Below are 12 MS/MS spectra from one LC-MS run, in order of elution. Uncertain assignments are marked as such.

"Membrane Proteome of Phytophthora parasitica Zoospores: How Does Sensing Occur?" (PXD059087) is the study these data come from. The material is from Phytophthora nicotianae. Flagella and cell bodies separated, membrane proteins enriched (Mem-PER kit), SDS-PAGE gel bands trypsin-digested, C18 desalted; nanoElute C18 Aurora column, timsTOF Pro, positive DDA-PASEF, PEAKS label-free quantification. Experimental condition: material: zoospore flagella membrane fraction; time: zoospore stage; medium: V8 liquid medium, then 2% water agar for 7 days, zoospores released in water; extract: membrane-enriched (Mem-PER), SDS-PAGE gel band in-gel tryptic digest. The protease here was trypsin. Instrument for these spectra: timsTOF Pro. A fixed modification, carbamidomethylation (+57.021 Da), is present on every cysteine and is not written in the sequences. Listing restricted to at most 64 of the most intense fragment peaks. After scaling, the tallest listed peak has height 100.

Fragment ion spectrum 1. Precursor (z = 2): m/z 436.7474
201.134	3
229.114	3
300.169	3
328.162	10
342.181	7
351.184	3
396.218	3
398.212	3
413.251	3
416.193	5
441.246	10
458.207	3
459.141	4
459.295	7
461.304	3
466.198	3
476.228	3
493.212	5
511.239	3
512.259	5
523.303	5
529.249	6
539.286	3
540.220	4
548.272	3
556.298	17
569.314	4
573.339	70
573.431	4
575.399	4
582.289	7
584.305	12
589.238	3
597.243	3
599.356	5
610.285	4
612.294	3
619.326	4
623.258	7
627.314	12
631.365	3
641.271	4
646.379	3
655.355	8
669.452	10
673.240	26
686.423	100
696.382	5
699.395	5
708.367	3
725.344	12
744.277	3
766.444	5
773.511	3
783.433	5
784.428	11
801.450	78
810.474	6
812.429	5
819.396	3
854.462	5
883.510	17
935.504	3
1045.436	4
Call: ADLNNVVK, 99%
Peak annotations:
201.134	3	n/a
229.114	3	n/a
300.169	3	n/a
328.162	10	NNV internal
342.181	7	LNN internal
351.184	3	n/a
396.218	3	n/a
398.212	3	n/a
413.251	3	n/a
416.193	5	n/a
441.246	10	LNNV internal
458.207	3	n/a
459.141	4	n/a
459.295	7	y4
461.304	3	n/a
466.198	3	n/a
476.228	3	n/a
493.212	5	n/a
511.239	3	n/a
512.259	5	n/a
523.303	5	n/a
529.249	6	n/a
539.286	3	n/a
540.220	4	n/a
548.272	3	n/a
556.298	17	n/a
569.314	4	n/a
573.339	70	y5
573.431	4	n/a
575.399	4	n/a
582.289	7	n/a
584.305	12	n/a
589.238	3	n/a
597.243	3	n/a
599.356	5	n/a
610.285	4	b6-NH3
612.294	3	n/a
619.326	4	n/a
623.258	7	n/a
627.314	12	b6
631.365	3	n/a
641.271	4	n/a
646.379	3	n/a
655.355	8	n/a
669.452	10	n/a
673.240	26	n/a
686.423	100	y6
696.382	5	n/a
699.395	5	n/a
708.367	3	b7-H2O
725.344	12	n/a
744.277	3	n/a
766.444	5	n/a
773.511	3	n/a
783.433	5	y7-H2O
784.428	11	y7-NH3
801.450	78	y7
810.474	6	n/a
812.429	5	n/a
819.396	3	n/a
854.462	5	n/a
883.510	17	n/a
935.504	3	n/a
1045.436	4	n/a

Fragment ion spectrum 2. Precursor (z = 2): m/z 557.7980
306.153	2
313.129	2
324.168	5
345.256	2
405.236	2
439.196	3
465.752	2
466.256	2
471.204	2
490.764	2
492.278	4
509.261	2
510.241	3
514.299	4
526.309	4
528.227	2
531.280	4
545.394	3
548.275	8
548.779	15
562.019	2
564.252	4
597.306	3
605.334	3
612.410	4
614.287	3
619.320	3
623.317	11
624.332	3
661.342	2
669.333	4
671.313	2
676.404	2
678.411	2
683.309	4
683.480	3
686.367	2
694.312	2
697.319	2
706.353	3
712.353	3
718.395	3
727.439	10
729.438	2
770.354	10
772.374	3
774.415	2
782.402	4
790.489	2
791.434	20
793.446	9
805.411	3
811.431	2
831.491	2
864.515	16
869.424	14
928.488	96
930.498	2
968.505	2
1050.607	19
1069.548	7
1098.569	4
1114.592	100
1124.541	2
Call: SVHDALM[Oxidation]VVK, 99%
Peak annotations:
306.153	2	b3-H2O
313.129	2	n/a
324.168	5	b3
345.256	2	y3
405.236	2	n/a
439.196	3	b4
465.752	2	n/a
466.256	2	n/a
471.204	2	n/a
490.764	2	n/a
492.278	4	y4
509.261	2	n/a
510.241	3	n/a
514.299	4	n/a
526.309	4	n/a
528.227	2	n/a
531.280	4	n/a
545.394	3	n/a
548.275	8	n/a
548.779	15	n/a
562.019	2	n/a
564.252	4	n/a
597.306	3	n/a
605.334	3	n/a
612.410	4	y6-CH4SO
614.287	3	n/a
619.320	3	n/a
623.317	11	b6
624.332	3	n/a
661.342	2	n/a
669.333	4	n/a
671.313	2	n/a
676.404	2	y6
678.411	2	n/a
683.309	4	n/a
683.480	3	n/a
686.367	2	n/a
694.312	2	n/a
697.319	2	n/a
706.353	3	b7-CH4SO
712.353	3	n/a
718.395	3	n/a
727.439	10	y7-CH4SO
729.438	2	n/a
770.354	10	b7
772.374	3	n/a
774.415	2	y7-NH3
782.402	4	n/a
790.489	2	n/a
791.434	20	y7
793.446	9	n/a
805.411	3	n/a
811.431	2	n/a
831.491	2	n/a
864.515	16	n/a
869.424	14	b8
928.488	96	y8
930.498	2	n/a
968.505	2	b9
1050.607	19	n/a
1069.548	7	n/a
1098.569	4	n/a
1114.592	100	precursor
1124.541	2	n/a

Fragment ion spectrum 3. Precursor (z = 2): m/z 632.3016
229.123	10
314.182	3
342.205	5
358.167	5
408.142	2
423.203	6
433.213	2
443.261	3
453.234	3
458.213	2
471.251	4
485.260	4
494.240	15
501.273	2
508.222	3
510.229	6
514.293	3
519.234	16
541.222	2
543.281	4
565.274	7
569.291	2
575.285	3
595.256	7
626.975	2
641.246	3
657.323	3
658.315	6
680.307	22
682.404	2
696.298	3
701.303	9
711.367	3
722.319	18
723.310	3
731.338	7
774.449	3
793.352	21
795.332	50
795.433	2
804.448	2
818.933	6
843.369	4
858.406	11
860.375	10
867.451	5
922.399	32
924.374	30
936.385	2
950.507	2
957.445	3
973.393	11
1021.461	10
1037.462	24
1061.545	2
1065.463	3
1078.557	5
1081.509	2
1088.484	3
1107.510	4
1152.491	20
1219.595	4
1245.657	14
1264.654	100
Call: ELVEADVM[Oxidation]DAR, 99%
Peak annotations:
229.123	10	n/a
314.182	3	n/a
342.205	5	b3
358.167	5	n/a
408.142	2	n/a
423.203	6	n/a
433.213	2	n/a
443.261	3	n/a
453.234	3	b4-H2O
458.213	2	n/a
471.251	4	b4
485.260	4	n/a
494.240	15	n/a
501.273	2	n/a
508.222	3	y4
510.229	6	n/a
514.293	3	n/a
519.234	16	n/a
541.222	2	n/a
543.281	4	n/a
565.274	7	n/a
569.291	2	n/a
575.285	3	n/a
595.256	7	n/a
626.975	2	n/a
641.246	3	n/a
657.323	3	n/a
658.315	6	n/a
680.307	22	n/a
682.404	2	n/a
696.298	3	n/a
701.303	9	n/a
711.367	3	n/a
722.319	18	y6
723.310	3	n/a
731.338	7	n/a
774.449	3	n/a
793.352	21	y7
795.332	50	n/a
795.433	2	n/a
804.448	2	n/a
818.933	6	n/a
843.369	4	n/a
858.406	11	y8-CH4SO
860.375	10	n/a
867.451	5	n/a
922.399	32	y8
924.374	30	n/a
936.385	2	n/a
950.507	2	n/a
957.445	3	n/a
973.393	11	n/a
1021.461	10	y9
1037.462	24	n/a
1061.545	2	n/a
1065.463	3	n/a
1078.557	5	n/a
1081.509	2	n/a
1088.484	3	n/a
1107.510	4	n/a
1152.491	20	n/a
1219.595	4	n/a
1245.657	14	n/a
1264.654	100	n/a
Probably co-isolated: IDLEDDAAM[Oxidation]TR, 2+, precursor 633.29. Ions: 423.20: y3; 494.24: y4; 680.31: y6; 701.30: b6; 795.33: y7; 924.37: y8; 1037.46: y9; 1152.49: y10

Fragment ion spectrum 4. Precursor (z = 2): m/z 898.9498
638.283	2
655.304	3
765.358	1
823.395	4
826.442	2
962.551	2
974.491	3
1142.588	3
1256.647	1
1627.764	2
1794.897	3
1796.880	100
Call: LGGPSENPAPIGDAASSTR, 60%
Peak annotations:
638.283	2	b7-NH3
655.304	3	b7
765.358	1	n/a
823.395	4	b9
826.442	2	n/a
962.551	2	n/a
974.491	3	y10
1142.588	3	y12
1256.647	1	n/a
1627.764	2	n/a
1794.897	3	n/a
1796.880	100	precursor

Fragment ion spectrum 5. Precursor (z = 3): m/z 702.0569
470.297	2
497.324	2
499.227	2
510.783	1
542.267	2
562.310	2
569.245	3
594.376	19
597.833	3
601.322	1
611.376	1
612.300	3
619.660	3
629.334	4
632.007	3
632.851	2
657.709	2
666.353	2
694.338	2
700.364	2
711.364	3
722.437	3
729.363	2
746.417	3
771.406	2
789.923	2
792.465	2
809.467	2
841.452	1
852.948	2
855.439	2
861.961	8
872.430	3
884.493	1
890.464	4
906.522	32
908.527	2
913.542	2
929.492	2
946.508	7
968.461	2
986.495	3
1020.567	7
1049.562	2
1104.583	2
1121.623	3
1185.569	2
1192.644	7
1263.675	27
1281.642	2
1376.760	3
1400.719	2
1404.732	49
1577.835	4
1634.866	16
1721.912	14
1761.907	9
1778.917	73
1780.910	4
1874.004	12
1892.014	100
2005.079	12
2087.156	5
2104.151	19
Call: VLLGSGSNLAATNPSQPPKPR, 99%
Peak annotations:
470.297	2	b5
497.324	2	y4
499.227	2	n/a
510.783	1	y9 2+
542.267	2	n/a
562.310	2	n/a
569.245	3	n/a
594.376	19	y5
597.833	3	n/a
601.322	1	n/a
611.376	1	n/a
612.300	3	n/a
619.660	3	n/a
629.334	4	n/a
632.007	3	n/a
632.851	2	n/a
657.709	2	n/a
666.353	2	n/a
694.338	2	n/a
700.364	2	n/a
711.364	3	b8-NH3
722.437	3	y6
729.363	2	n/a
746.417	3	n/a
771.406	2	n/a
789.923	2	n/a
792.465	2	n/a
809.467	2	y7
841.452	1	n/a
852.948	2	y17-NH3 2+
855.439	2	n/a
861.961	8	n/a
872.430	3	n/a
884.493	1	n/a
890.464	4	n/a
906.522	32	y8
908.527	2	n/a
913.542	2	n/a
929.492	2	n/a
946.508	7	y19 2+
968.461	2	n/a
986.495	3	n/a
1020.567	7	y9
1049.562	2	n/a
1104.583	2	y10-NH3
1121.623	3	y10
1185.569	2	n/a
1192.644	7	y11
1263.675	27	y12
1281.642	2	n/a
1376.760	3	y13
1400.719	2	n/a
1404.732	49	n/a
1577.835	4	y15
1634.866	16	y16
1721.912	14	y17
1761.907	9	y18-NH3
1778.917	73	y18
1780.910	4	n/a
1874.004	12	y19-H2O
1892.014	100	y19
2005.079	12	y20
2087.156	5	n/a
2104.151	19	precursor

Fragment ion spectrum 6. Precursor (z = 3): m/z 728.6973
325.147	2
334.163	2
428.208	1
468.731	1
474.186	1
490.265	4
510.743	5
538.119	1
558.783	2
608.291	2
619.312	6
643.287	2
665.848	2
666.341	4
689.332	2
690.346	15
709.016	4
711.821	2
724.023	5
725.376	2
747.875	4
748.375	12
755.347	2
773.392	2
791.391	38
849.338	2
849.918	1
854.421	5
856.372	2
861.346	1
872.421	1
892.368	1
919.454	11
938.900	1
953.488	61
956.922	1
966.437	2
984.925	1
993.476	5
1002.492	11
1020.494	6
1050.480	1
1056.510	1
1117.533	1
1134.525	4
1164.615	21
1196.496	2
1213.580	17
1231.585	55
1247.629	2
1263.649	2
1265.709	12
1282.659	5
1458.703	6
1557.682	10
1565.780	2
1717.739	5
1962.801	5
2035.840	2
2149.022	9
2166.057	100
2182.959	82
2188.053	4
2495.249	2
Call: VVNQHFEVPNTQTAEDVTR, 99%
Peak annotations:
325.147	2	n/a
334.163	2	n/a
428.208	1	n/a
468.731	1	b8-NH3 2+
474.186	1	n/a
490.265	4	y4
510.743	5	n/a
538.119	1	n/a
558.783	2	n/a
608.291	2	n/a
619.312	6	y5
643.287	2	n/a
665.848	2	n/a
666.341	4	n/a
689.332	2	n/a
690.346	15	y6
709.016	4	n/a
711.821	2	n/a
724.023	5	n/a
725.376	2	b6
747.875	4	b13 2+
748.375	12	n/a
755.347	2	n/a
773.392	2	n/a
791.391	38	y7
849.338	2	n/a
849.918	1	n/a
854.421	5	b7
856.372	2	n/a
861.346	1	n/a
872.421	1	y15 2+
892.368	1	n/a
919.454	11	y8
938.900	1	n/a
953.488	61	b8
956.922	1	n/a
966.437	2	n/a
984.925	1	n/a
993.476	5	y17 2+
1002.492	11	y9-H2O
1020.494	6	y9
1050.480	1	n/a
1056.510	1	n/a
1117.533	1	n/a
1134.525	4	n/a
1164.615	21	n/a
1196.496	2	n/a
1213.580	17	y11-H2O
1231.585	55	y11
1247.629	2	b11-H2O
1263.649	2	n/a
1265.709	12	n/a
1282.659	5	n/a
1458.703	6	n/a
1557.682	10	n/a
1565.780	2	b14
1717.739	5	n/a
1962.801	5	n/a
2035.840	2	n/a
2149.022	9	n/a
2166.057	100	n/a
2182.959	82	n/a
2188.053	4	n/a
2495.249	2	n/a

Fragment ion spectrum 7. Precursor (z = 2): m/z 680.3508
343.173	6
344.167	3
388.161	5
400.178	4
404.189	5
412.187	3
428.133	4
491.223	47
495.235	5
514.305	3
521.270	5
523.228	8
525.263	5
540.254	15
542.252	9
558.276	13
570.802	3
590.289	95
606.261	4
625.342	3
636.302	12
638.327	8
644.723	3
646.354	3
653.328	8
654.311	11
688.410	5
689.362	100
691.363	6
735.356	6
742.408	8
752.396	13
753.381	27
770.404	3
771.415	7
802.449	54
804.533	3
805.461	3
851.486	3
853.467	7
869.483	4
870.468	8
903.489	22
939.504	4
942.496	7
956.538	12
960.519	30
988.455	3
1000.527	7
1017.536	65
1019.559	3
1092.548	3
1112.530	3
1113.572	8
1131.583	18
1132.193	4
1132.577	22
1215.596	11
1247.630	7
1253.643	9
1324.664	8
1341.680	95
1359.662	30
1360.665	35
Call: DLNGGTLVVSGDGR, 99%
Peak annotations:
343.173	6	n/a
344.167	3	n/a
388.161	5	n/a
400.178	4	b4
404.189	5	y4
412.187	3	n/a
428.133	4	n/a
491.223	47	y5
495.235	5	n/a
514.305	3	n/a
521.270	5	n/a
523.228	8	n/a
525.263	5	n/a
540.254	15	n/a
542.252	9	n/a
558.276	13	n/a
570.802	3	n/a
590.289	95	y6
606.261	4	n/a
625.342	3	n/a
636.302	12	n/a
638.327	8	n/a
644.723	3	n/a
646.354	3	n/a
653.328	8	b7-H2O
654.311	11	b7-NH3
688.410	5	n/a
689.362	100	y7
691.363	6	n/a
735.356	6	n/a
742.408	8	a8
752.396	13	b8-H2O
753.381	27	b8-NH3
770.404	3	b8
771.415	7	n/a
802.449	54	y8
804.533	3	n/a
805.461	3	n/a
851.486	3	n/a
853.467	7	n/a
869.483	4	b9
870.468	8	n/a
903.489	22	y9
939.504	4	n/a
942.496	7	y10-H2O
956.538	12	n/a
960.519	30	y10
988.455	3	n/a
1000.527	7	n/a
1017.536	65	y11
1019.559	3	n/a
1092.548	3	n/a
1112.530	3	n/a
1113.572	8	y12-H2O
1131.583	18	y12
1132.193	4	n/a
1132.577	22	y12 13C
1215.596	11	n/a
1247.630	7	n/a
1253.643	9	n/a
1324.664	8	n/a
1341.680	95	n/a
1359.662	30	n/a
1360.665	35	n/a

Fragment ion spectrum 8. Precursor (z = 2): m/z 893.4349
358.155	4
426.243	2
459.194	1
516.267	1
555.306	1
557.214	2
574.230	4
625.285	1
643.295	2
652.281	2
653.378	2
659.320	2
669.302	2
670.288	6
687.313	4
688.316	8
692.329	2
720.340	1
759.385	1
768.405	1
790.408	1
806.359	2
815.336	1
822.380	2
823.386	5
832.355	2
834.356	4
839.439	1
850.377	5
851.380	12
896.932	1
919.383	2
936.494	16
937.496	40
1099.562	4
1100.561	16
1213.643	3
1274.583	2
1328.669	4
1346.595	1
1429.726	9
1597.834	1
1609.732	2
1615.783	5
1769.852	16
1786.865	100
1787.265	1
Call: NGWTDLYPADVQAHAK, 99%
Peak annotations:
358.155	4	b3
426.243	2	y4
459.194	1	b4
516.267	1	n/a
555.306	1	n/a
557.214	2	n/a
574.230	4	b5
625.285	1	n/a
643.295	2	n/a
652.281	2	n/a
653.378	2	y6
659.320	2	a6
669.302	2	b6-H2O
670.288	6	b6-NH3
687.313	4	b6
688.316	8	n/a
692.329	2	n/a
720.340	1	n/a
759.385	1	n/a
768.405	1	y7
790.408	1	n/a
806.359	2	n/a
815.336	1	n/a
822.380	2	a7
823.386	5	n/a
832.355	2	b7-H2O
834.356	4	n/a
839.439	1	y8
850.377	5	b7
851.380	12	n/a
896.932	1	n/a
919.383	2	n/a
936.494	16	y9
937.496	40	n/a
1099.562	4	y10
1100.561	16	n/a
1213.643	3	n/a
1274.583	2	n/a
1328.669	4	n/a
1346.595	1	n/a
1429.726	9	n/a
1597.834	1	n/a
1609.732	2	n/a
1615.783	5	n/a
1769.852	16	n/a
1786.865	100	n/a
1787.265	1	n/a

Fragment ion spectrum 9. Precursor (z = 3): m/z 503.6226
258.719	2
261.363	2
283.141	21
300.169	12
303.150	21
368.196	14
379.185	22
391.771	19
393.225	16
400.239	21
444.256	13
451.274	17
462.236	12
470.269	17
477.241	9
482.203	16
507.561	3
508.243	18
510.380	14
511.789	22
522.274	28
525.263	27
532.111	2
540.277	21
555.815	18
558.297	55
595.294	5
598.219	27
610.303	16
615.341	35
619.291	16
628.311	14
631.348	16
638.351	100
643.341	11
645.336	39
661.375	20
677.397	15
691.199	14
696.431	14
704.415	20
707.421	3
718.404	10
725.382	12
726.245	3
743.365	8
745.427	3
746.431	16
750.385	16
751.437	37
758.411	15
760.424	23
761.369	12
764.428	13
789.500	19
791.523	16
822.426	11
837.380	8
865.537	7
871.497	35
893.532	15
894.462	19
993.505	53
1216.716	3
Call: ILENPALLSNTAPR, 90%
Peak annotations:
258.719	2	n/a
261.363	2	n/a
283.141	21	NPA internal
300.169	12	n/a
303.150	21	n/a
368.196	14	n/a
379.185	22	n/a
391.771	19	n/a
393.225	16	n/a
400.239	21	n/a
444.256	13	y4
451.274	17	n/a
462.236	12	n/a
470.269	17	b4
477.241	9	n/a
482.203	16	n/a
507.561	3	n/a
508.243	18	n/a
510.380	14	n/a
511.789	22	y10-NH3 2+
522.274	28	n/a
525.263	27	n/a
532.111	2	n/a
540.277	21	n/a
555.815	18	n/a
558.297	55	y5
595.294	5	n/a
598.219	27	n/a
610.303	16	n/a
615.341	35	n/a
619.291	16	n/a
628.311	14	y6-NH3
631.348	16	n/a
638.351	100	b6
643.341	11	n/a
645.336	39	y6
661.375	20	n/a
677.397	15	n/a
691.199	14	n/a
696.431	14	n/a
704.415	20	n/a
707.421	3	n/a
718.404	10	n/a
725.382	12	n/a
726.245	3	n/a
743.365	8	n/a
745.427	3	n/a
746.431	16	n/a
750.385	16	n/a
751.437	37	b7
758.411	15	y7
760.424	23	n/a
761.369	12	n/a
764.428	13	n/a
789.500	19	n/a
791.523	16	n/a
822.426	11	n/a
837.380	8	n/a
865.537	7	n/a
871.497	35	y8
893.532	15	n/a
894.462	19	n/a
993.505	53	n/a
1216.716	3	n/a

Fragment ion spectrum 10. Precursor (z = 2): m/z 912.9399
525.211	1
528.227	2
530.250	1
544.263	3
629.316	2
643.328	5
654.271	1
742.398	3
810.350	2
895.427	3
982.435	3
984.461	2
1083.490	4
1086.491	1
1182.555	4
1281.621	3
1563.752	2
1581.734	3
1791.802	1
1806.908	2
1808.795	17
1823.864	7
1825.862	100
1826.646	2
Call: IESDVVVTATGVECMSK, 90%
Peak annotations:
525.211	1	y4
528.227	2	n/a
530.250	1	n/a
544.263	3	b5
629.316	2	n/a
643.328	5	b6
654.271	1	y5
742.398	3	b7
810.350	2	y7
895.427	3	n/a
982.435	3	y9
984.461	2	n/a
1083.490	4	y10
1086.491	1	n/a
1182.555	4	y11
1281.621	3	y12
1563.752	2	n/a
1581.734	3	n/a
1791.802	1	n/a
1806.908	2	n/a
1808.795	17	n/a
1823.864	7	n/a
1825.862	100	n/a
1826.646	2	n/a

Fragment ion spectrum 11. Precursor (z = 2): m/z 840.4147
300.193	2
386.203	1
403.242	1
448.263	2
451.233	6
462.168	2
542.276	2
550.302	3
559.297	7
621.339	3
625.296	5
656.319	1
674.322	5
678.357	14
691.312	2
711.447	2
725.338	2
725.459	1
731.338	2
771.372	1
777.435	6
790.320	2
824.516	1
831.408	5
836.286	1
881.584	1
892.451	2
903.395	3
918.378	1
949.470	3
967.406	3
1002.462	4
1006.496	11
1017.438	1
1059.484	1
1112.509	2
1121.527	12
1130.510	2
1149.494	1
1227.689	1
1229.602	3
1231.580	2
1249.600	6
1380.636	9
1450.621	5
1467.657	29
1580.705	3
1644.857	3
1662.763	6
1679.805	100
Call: VISMQDGGDVGAVFER, 99%
Peak annotations:
300.193	2	b3
386.203	1	n/a
403.242	1	n/a
448.263	2	n/a
451.233	6	y3
462.168	2	SMQD internal
542.276	2	b5-NH3
550.302	3	y4
559.297	7	b5
621.339	3	y5
625.296	5	y12 2+
656.319	1	b6-H2O
674.322	5	b6
678.357	14	y6
691.312	2	n/a
711.447	2	n/a
725.338	2	y14-H2O 2+
725.459	1	n/a
731.338	2	b7
771.372	1	n/a
777.435	6	y7
790.320	2	n/a
824.516	1	n/a
831.408	5	precursor-H2O 2+
836.286	1	n/a
881.584	1	n/a
892.451	2	y8
903.395	3	b9
918.378	1	n/a
949.470	3	y9
967.406	3	n/a
1002.462	4	b10
1006.496	11	y10
1017.438	1	n/a
1059.484	1	b11
1112.509	2	b12-H2O
1121.527	12	y11
1130.510	2	b12
1149.494	1	n/a
1227.689	1	n/a
1229.602	3	b13
1231.580	2	y12-H2O
1249.600	6	y12
1380.636	9	y13
1450.621	5	y14-NH3
1467.657	29	y14
1580.705	3	n/a
1644.857	3	n/a
1662.763	6	n/a
1679.805	100	precursor

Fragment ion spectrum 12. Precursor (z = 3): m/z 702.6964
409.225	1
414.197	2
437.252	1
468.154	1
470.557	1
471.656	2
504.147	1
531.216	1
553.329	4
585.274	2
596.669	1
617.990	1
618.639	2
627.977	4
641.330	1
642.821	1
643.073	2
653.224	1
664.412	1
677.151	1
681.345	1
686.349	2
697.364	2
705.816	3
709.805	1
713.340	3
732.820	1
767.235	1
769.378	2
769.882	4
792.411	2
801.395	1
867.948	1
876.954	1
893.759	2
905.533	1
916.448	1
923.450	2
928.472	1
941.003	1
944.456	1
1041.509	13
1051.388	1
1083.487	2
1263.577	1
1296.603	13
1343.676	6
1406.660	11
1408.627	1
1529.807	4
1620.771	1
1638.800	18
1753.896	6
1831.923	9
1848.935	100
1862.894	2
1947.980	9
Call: ASVPLTLQPDYEAHFYVR, 90%
Peak annotations:
409.225	1	n/a
414.197	2	n/a
437.252	1	y3
468.154	1	n/a
470.557	1	n/a
471.656	2	n/a
504.147	1	n/a
531.216	1	n/a
553.329	4	n/a
585.274	2	n/a
596.669	1	n/a
617.990	1	n/a
618.639	2	n/a
627.977	4	n/a
641.330	1	n/a
642.821	1	n/a
643.073	2	n/a
653.224	1	n/a
664.412	1	n/a
677.151	1	n/a
681.345	1	n/a
686.349	2	n/a
697.364	2	n/a
705.816	3	n/a
709.805	1	n/a
713.340	3	n/a
732.820	1	n/a
767.235	1	n/a
769.378	2	y12 2+
769.882	4	n/a
792.411	2	y6
801.395	1	n/a
867.948	1	n/a
876.954	1	n/a
893.759	2	n/a
905.533	1	n/a
916.448	1	n/a
923.450	2	n/a
928.472	1	n/a
941.003	1	n/a
944.456	1	n/a
1041.509	13	n/a
1051.388	1	n/a
1083.487	2	n/a
1263.577	1	n/a
1296.603	13	y10
1343.676	6	n/a
1406.660	11	y11-H2O
1408.627	1	n/a
1529.807	4	n/a
1620.771	1	y13-H2O
1638.800	18	y13
1753.896	6	n/a
1831.923	9	y15-NH3
1848.935	100	y15
1862.894	2	n/a
1947.980	9	n/a